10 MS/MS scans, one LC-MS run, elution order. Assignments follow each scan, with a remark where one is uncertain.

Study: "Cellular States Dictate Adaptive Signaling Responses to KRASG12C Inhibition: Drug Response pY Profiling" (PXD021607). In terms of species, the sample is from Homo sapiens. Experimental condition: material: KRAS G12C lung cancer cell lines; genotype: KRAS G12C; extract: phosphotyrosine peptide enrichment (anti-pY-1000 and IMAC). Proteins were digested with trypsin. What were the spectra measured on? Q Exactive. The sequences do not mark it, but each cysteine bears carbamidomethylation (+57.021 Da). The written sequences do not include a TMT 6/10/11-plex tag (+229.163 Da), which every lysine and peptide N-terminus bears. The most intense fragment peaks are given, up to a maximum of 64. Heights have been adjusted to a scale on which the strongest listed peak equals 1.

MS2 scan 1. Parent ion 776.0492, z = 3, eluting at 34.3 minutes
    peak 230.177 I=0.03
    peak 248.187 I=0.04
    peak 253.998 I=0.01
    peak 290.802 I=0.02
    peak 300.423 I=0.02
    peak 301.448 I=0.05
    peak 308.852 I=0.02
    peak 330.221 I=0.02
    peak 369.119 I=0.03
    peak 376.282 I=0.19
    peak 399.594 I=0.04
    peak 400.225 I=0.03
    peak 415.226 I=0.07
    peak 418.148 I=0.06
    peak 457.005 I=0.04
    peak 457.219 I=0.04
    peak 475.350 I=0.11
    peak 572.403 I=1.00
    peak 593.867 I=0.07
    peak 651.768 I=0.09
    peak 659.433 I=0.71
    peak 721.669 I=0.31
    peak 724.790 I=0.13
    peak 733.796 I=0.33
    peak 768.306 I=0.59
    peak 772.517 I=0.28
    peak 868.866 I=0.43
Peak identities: y4(2+) at 330.221, y1 at 376.282, y2 at 475.350, y3 at 572.403, y4 at 659.433, b10-H2O(2+) at 724.790, b10(2+) at 733.796, b11-H2O(2+) at 768.306, y5 at 772.517, b13-NH3(2+) at 868.866
Top hit: RDY(+79.97)TGCSTSESLSPVK selected as M+1
Certainty: 0.60
Other possibilities: RDYTGCST(+79.97)SESLSPVK selected as M+1 (0.10); RDYTGCSTS(+79.97)ESLSPVK selected as M+1 (0.05); RDYTGCS(+79.97)TSESLSPVK selected as M+1 (0.05)
Too few site-determining ions to place the modification firmly.

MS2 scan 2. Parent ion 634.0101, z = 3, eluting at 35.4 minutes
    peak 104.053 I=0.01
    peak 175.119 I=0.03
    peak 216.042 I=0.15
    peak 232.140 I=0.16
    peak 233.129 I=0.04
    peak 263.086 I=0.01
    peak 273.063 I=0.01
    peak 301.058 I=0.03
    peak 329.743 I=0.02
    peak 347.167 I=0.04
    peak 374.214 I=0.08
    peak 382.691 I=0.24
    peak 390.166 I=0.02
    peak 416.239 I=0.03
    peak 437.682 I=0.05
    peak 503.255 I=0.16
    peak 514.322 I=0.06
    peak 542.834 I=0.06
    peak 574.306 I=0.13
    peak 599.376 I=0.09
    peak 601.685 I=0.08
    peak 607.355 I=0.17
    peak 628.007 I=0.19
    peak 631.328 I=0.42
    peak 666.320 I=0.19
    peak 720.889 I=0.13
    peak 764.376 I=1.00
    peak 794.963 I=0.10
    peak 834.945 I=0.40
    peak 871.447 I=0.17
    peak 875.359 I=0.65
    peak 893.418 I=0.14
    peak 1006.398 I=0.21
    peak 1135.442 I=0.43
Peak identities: y1 at 175.119, imm(Y(ph)) at 216.042, y2 at 232.140, b2(2+) at 329.743, y3 at 347.167, b6(2+) at 514.322, b7(2+) at 542.834, b8(2+) at 599.376, precursor-H2O(3+) at 628.007, b9(2+) at 720.889, b11(2+) at 834.945
Top hit: AKPTGNGIY(+79.97)IN(+0.98)GR
Certainty: 0.70

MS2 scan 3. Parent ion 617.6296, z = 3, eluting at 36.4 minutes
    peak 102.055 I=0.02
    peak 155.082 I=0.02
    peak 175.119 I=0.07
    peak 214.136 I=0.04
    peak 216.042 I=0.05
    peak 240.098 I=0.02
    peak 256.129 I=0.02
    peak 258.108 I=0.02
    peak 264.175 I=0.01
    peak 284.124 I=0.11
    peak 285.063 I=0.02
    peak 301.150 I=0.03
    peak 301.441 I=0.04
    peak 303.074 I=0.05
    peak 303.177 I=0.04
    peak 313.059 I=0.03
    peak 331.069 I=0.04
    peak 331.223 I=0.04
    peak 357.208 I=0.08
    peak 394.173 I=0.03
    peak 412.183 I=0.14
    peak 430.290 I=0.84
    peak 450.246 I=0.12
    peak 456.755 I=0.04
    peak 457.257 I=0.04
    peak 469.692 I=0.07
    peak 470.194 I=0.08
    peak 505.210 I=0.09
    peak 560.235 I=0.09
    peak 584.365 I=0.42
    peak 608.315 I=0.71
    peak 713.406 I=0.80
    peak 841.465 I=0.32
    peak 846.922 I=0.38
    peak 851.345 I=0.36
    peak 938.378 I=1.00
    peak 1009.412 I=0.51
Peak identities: imm(E) at 102.055, int PG at 155.082, y1 at 175.119, imm(Y(ph)) at 216.042, int EQ-H2O at 240.098, int EQ at 258.108, int PGE at 284.124, int SY(+79.97)-CO at 303.074, y2 at 303.177, int SY(+79.97)-H2O at 313.059, int SY(+79.97) at 331.069, int PGEQ at 412.183, b2 at 430.290, y3 at 450.246, y7(2+) at 469.692, y7(2+) M+1 at 470.194, y8(2+) at 505.210, y9-H2O(2+) at 560.235, b4 at 584.365, y5 at 608.315, b5 at 713.406, b6 at 841.465, y6 at 851.345, y7 at 938.378, y8 at 1009.412
Top hit: TVPGEQASY(+79.97)GTFQR selected as M+1
Certainty: 0.99
Matched intensity: 89%; Source protein: Ubiquitin carboxyl-terminal hydrolase 43 (USP43, Q70EL4); Order taken from the database: T1-V2, P3-G4, G10-T11

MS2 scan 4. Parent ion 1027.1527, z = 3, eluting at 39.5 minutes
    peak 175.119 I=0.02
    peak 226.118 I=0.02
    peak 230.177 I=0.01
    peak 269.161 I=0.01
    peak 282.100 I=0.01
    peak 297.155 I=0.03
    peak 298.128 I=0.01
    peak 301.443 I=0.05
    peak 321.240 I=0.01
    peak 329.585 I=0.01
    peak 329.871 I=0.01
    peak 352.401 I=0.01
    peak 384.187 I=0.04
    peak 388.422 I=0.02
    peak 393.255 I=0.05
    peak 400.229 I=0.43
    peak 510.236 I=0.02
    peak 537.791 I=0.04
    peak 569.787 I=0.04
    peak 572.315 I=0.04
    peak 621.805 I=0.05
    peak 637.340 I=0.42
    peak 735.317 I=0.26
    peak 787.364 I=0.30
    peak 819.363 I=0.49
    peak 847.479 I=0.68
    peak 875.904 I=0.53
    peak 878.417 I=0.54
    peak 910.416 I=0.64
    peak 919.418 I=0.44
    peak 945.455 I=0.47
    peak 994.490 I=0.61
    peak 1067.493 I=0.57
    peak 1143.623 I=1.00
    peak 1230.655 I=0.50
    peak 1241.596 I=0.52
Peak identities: y1 at 175.119, int PGA at 226.118, int PGAA at 297.155, y4 at 400.229, b5(2+) at 569.787, y13-H3PO4(2+) at 572.315, y7-H3PO4 at 637.340, y7 at 735.317, b8(2+) at 819.363, y9-H3PO4 at 847.479, b9(2+) at 875.904, b10-H2O(2+) at 910.416, b10(2+) at 919.418, y9 at 945.455, b14(2+) at 1067.493, y13-H3PO4 at 1143.623, y14-H3PO4 at 1230.655, y13 at 1241.596
Top hit: M(+15.99)KDCEY(+79.97)QQISPGAAPLPAS(+79.97)PGAR selected as M+1
Certainty: 0.90
Matched intensity: 80%; Source protein: Palmitoyltransferase ZDHHC18 (ZDHHC18, Q9NUE0); Order taken from the database: M1-E5, Y6-Q8, P11-A14, P15-L16, P17-S19, P20-A22

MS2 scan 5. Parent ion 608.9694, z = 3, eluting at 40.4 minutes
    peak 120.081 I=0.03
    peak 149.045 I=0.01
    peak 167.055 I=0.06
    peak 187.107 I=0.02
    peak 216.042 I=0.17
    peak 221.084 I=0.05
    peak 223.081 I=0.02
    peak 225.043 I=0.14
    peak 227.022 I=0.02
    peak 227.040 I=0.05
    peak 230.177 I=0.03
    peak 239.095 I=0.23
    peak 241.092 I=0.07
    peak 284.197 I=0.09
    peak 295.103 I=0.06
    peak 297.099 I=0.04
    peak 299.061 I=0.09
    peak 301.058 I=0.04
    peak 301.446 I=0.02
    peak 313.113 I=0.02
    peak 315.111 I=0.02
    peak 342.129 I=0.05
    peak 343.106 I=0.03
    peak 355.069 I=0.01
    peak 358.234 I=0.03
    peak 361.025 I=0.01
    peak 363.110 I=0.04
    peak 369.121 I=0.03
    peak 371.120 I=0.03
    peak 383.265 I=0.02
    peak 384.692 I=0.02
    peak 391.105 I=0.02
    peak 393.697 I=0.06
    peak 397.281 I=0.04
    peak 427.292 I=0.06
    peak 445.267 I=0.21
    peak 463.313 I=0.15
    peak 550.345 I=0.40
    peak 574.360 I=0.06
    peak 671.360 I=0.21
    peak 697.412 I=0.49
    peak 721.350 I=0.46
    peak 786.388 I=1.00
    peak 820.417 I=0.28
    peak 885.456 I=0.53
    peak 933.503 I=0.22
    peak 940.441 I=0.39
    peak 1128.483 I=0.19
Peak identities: imm(F) at 120.081, imm(Y(ph)) at 216.042, int VY(+79.97)-CO at 315.111, int PED at 342.129, int VY(+79.97) at 343.106, b1 at 358.234, int Y(+79.97)F-CO at 363.110, int Y(+79.97)F at 391.105, b2 at 445.267, y2 at 463.313, y3 at 550.345, b4 at 671.360, y4 at 697.412, b5 at 786.388, b6 at 885.456, y5 at 940.441, b7 at 1128.483
Top hit: QSPEDVY(+79.97)FSKS
Certainty: 0.99
Matched intensity: 63%; Source protein: Ephrin type-A receptor 2 (EPHA2, P29317); Order taken from the database: P3-E4, K10-S11

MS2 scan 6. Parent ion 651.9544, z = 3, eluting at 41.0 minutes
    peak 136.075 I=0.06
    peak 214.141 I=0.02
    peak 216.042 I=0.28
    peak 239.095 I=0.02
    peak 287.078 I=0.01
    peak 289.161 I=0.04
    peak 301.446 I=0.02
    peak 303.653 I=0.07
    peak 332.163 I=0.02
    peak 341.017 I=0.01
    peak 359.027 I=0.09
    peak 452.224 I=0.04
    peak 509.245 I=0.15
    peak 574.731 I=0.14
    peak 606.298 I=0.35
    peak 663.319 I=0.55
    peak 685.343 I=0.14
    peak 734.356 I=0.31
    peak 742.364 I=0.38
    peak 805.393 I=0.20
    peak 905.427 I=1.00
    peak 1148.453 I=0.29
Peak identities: imm(Y) at 136.075, imm(Y(ph)) at 216.042, y3 at 289.161, y6(2+) at 303.653, y7(2+) at 332.163, y4 at 452.224, y5 at 509.245, y6 at 606.298, y7 at 663.319, b3 at 685.343, y8 at 734.356, b4 at 742.364, y9 at 805.393, b5 at 905.427, b6 at 1148.453
Top hit: YYEGYY(+79.97)AAGPGYGGR selected as M+1
Certainty: 0.95
Matched intensity: 93%; Source protein: Lipoma-preferred partner (LPP, Q93052); Order taken from the database: Y1-E3, G13-R15

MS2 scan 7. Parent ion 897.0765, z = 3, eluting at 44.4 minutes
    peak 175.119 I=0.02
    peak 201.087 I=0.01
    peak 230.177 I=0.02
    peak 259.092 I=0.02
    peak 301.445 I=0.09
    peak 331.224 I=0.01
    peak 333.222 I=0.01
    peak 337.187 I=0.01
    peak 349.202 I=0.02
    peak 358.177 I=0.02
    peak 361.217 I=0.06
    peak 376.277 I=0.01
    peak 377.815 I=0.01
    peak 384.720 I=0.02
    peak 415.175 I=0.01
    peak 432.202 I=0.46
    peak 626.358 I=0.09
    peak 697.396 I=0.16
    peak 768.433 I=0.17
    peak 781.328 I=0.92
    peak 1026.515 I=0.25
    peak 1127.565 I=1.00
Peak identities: y1 at 175.119, int AE at 201.087, int EE at 259.092, a1 at 333.222, int PPAA at 337.187, b1 at 361.217, y3-NH3 at 415.175, y3 at 432.202, b4 at 626.358, b5 at 697.396, b6 at 768.433, y12(2+) at 781.328, b8 at 1026.515, b9 at 1127.565
Top hit: MPPAAAEETPPY(+79.97)SNYNTLPCR selected as M+1
Certainty: 0.45
Other possibilities: MPPAAAEETPPYSNY(+79.97)NTLPCR selected as M+1 (0.40)
Too few site-determining ions to place the modification firmly.
Source protein: Rho guanine nucleotide exchange factor TIAM1 (TIAM1, Q13009)

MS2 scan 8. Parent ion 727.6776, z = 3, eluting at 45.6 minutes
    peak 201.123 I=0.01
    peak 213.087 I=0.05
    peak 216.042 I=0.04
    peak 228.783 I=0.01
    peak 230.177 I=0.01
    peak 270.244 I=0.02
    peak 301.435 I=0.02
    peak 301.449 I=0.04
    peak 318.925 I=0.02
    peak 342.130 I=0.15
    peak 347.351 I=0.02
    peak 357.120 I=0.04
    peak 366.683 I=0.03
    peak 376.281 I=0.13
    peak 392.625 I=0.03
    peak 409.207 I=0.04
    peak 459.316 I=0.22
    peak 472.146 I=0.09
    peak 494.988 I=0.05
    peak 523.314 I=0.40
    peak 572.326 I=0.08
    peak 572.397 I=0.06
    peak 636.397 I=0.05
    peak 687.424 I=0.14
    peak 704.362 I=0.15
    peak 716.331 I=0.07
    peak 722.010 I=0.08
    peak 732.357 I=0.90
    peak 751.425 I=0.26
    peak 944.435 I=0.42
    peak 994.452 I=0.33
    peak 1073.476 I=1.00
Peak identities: int PD at 213.087, imm(Y(ph)) at 216.042, int PDE at 342.130, int LY(+79.97) at 357.120, y1 at 376.281, y2-CH4SO at 459.316, int LY(+79.97)D at 472.146, y2 at 523.314, b3 at 572.326, y3-CH4SO at 572.397, y3 at 636.397, y4-CH4SO at 687.424, a4 at 704.362, y9-NH3(2+) at 716.331, b4 at 732.357, y4 at 751.425, b6 at 944.435, y5 at 994.452, b7 at 1073.476
Top hit: VENCPDELY(+79.97)DIM(+15.99)K selected as M+1
Certainty: 0.99
Matched intensity: 92%; Source protein: Tyrosine-protein kinase Lyn (LYN, P07948); Order taken from the database: V1-N3, P5-D6

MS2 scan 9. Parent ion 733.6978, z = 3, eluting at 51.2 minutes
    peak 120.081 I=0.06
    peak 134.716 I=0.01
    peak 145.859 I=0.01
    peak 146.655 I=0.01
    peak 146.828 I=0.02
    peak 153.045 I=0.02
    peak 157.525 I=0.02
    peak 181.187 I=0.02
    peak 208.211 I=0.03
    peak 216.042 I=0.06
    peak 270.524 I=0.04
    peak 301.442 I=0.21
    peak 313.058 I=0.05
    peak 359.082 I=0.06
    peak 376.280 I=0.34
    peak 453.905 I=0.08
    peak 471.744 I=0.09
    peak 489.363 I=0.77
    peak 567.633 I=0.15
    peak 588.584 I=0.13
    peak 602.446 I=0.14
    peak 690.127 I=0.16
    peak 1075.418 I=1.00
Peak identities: imm(F) at 120.081, imm(Y(ph)) at 216.042, y1 at 376.280, y2 at 489.363, y3 at 602.446, b7 at 1075.418
Top hit: EEADY(+79.97)SAFGTDTLIK selected as M+1
Certainty: 0.55

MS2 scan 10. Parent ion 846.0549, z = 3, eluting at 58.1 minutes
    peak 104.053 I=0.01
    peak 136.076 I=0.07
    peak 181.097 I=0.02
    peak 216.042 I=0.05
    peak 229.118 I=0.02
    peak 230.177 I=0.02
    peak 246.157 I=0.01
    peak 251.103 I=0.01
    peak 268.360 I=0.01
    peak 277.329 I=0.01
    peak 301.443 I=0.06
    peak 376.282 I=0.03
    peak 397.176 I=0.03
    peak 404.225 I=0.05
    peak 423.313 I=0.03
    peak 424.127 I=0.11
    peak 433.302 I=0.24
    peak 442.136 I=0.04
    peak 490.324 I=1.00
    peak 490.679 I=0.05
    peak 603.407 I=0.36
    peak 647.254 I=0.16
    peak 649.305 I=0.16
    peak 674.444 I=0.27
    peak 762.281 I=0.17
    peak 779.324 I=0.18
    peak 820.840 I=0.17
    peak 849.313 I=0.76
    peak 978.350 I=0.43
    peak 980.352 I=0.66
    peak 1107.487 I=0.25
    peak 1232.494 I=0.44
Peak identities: imm(Y) at 136.076, imm(Y(ph)) at 216.042, y1 at 376.282, y2 at 433.302, b2 at 490.324, y4 at 603.407, y5 at 674.444, b8 at 1232.494
Top hit: FLEDDT(+79.97)SDPTY(+79.97)TSALGGK selected as M+1
Certainty: 0.25
Other possibilities: FLEDDTS(+79.97)DPTY(+79.97)TSALGGK selected as M+1 (0.15); FLEDDT(+79.97)SDPTYT(+79.97)SALGGK selected as M+1 (0.05)
Too few site-determining ions to place the modification firmly.